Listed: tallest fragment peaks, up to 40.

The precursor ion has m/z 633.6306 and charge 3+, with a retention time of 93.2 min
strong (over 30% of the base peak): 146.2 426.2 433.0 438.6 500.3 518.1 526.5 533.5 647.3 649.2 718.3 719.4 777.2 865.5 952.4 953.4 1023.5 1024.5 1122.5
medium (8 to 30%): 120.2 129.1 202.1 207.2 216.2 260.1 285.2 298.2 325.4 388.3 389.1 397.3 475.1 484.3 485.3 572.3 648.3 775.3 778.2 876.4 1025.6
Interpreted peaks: 260.1 is y2 +IK, 397.3 is y3 +H, 484.3 is y4 +S, 647.3 is y5 +Y, 718.3 is y6 +A, 865.5 is y7 +F, 952.4 is y8 +S, 1023.5 is y9 +A, 1122.5 is y10 +V, 518.1 is b4, 649.2 is b5 +M, 777.2 is b6 +Q, 389.1 is b6^2+, 876.4 is b7 +V, 129.1 is y1-H2O, 146.2 is a1, 120.2 is immonium F, 778.2 is b6 iso1, 953.4 is y8 iso1, 1024.5 is y9 iso1
Top hit: (ac)-METNMQVASFAYSHIK 85% or none of these 15%
Molecular formula: C83H127N21O26S2; Theoretical neutral mass: 1897.8703 Da; Precursor mass error: -0.1 ppm; Intensity explained: 60%; Cleavages seen: 11 of 15; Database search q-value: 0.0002; From protein: Vitellogenin 2 (vtg2, Q1MTC4); Neutral mass: 1897.870 Da; Order taken from the database: M1-N4, I15-K16

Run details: Species of origin: Danio rerio. Sample conditions: material: extracellular vesicles. The protease used was trypsin. Acquisition details: instrument LTQ Orbitrap, fragmentation HCD. Low-resolution MS/MS; allow 0.5 m/z on fragment masses.